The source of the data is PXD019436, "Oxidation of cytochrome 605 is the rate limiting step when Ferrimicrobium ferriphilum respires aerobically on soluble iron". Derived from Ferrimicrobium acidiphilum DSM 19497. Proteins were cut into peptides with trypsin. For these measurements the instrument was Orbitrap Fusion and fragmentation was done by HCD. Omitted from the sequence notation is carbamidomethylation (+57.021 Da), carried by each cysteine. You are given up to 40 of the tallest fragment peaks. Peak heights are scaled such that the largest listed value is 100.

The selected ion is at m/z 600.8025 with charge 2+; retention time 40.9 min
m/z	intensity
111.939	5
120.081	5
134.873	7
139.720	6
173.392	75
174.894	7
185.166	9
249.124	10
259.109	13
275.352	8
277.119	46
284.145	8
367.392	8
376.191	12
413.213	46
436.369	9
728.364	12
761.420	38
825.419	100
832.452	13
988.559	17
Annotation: y6+ at 728.364; y7+ +P at 825.419; y7++ at 413.213; b2+ +EF at 277.119; b3+ +V at 376.191; y7-CH4SO+ at 761.420; b2-H2O+ at 259.109; a2+ at 249.124; imm F at 120.081
Peptide: EFVPFLSM[Oxidation]SK [probable]
Elemental formula: C56H85N11O16S
Calculated mass: 1199.5896 Da
Precursor error: +0.7 ppm
Intensity explained: 62%
Protein match: Acyl-CoA dehydrogenase (mmgC3, A0A0D8FUZ2)
Position in protein: 317-326
Precursor neutral mass: 1199.590 Da
Order taken from the database: E1-F2, F5-K10